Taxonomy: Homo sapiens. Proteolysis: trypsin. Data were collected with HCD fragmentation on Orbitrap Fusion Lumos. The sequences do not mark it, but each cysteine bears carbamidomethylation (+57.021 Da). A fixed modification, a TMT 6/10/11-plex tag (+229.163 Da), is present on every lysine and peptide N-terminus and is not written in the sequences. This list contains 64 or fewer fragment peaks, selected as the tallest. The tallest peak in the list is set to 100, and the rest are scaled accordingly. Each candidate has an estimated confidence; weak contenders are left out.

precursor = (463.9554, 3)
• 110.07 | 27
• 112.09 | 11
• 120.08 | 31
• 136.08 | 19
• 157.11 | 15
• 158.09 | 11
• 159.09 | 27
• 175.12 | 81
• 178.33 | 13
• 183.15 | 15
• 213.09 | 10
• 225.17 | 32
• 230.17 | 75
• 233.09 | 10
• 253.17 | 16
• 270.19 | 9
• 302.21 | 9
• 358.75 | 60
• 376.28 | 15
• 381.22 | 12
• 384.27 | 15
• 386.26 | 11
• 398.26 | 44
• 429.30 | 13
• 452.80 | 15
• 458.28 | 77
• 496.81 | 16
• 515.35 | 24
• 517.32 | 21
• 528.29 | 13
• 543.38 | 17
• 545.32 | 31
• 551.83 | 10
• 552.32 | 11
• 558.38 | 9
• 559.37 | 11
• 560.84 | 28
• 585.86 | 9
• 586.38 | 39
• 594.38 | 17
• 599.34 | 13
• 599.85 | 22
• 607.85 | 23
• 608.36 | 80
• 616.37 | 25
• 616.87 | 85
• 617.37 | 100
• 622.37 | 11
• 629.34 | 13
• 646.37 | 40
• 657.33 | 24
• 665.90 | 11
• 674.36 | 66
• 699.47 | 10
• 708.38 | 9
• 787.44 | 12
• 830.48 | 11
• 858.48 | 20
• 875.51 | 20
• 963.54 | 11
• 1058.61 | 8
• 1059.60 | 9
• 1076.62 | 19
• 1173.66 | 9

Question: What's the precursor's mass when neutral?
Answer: Taking the proton mass 1.00728 off the m/z and then multiplying by 3 gives 1388.844 Da.

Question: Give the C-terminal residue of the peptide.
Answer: Lysine, written K.

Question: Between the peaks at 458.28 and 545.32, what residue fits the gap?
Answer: Gap 87.04: serine (S), residue mass 87.03.

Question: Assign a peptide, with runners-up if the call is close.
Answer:
1. EVSELRAK - 90%

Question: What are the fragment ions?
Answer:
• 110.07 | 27 [none]
• 112.09 | 11 [immonium R-17]
• 120.08 | 31 [none]
• 136.08 | 19 [none]
• 157.11 | 15 [none]
• 158.09 | 11 [none]
• 159.09 | 27 [none]
• 175.12 | 81 [none]
• 178.33 | 13 [none]
• 183.15 | 15 [none]
• 213.09 | 10 [none]
• 225.17 | 32 [none]
• 230.17 | 75 [intact tag]
• 233.09 | 10 [none]
• 253.17 | 16 [none]
• 270.19 | 9 [none]
• 302.21 | 9 [y3^2+]
• 358.75 | 60 [y4^2+]
• 376.28 | 15 [y1]
• 381.22 | 12 [none]
• 384.27 | 15 [none]
• 386.26 | 11 [none]
• 398.26 | 44 [none]
• 429.30 | 13 [y2-18]
• 452.80 | 15 [none]
• 458.28 | 77 [b2]
• 496.81 | 16 [none]
• 515.35 | 24 [none]
• 517.32 | 21 [a3]
• 528.29 | 13 [none]
• 543.38 | 17 [none]
• 545.32 | 31 [b3]
• 551.83 | 10 [none]
• 552.32 | 11 [none]
• 558.38 | 9 [none]
• 559.37 | 11 [none]
• 560.84 | 28 [none]
• 585.86 | 9 [none]
• 586.38 | 39 [y3-17]
• 594.38 | 17 [none]
• 599.34 | 13 [none]
• 599.85 | 22 [none]
• 607.85 | 23 [none]
• 608.36 | 80 [none]
• 616.37 | 25 [none]
• 616.87 | 85 [none]
• 617.37 | 100 [none]
• 622.37 | 11 [none]
• 629.34 | 13 [none]
• 646.37 | 40 [a4]
• 657.33 | 24 [none]
• 665.90 | 11 [none]
• 674.36 | 66 [b4]
• 699.47 | 10 [y4-17]
• 708.38 | 9 [none]
• 787.44 | 12 [b5]
• 830.48 | 11 [none]
• 858.48 | 20 [none]
• 875.51 | 20 [none]
• 963.54 | 11 [none]
• 1058.61 | 8 [none]
• 1059.60 | 9 [none]
• 1076.62 | 19 [none]
• 1173.66 | 9 [none]

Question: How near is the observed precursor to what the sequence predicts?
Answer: The expected m/z is 463.9537, making the error +3.6 ppm.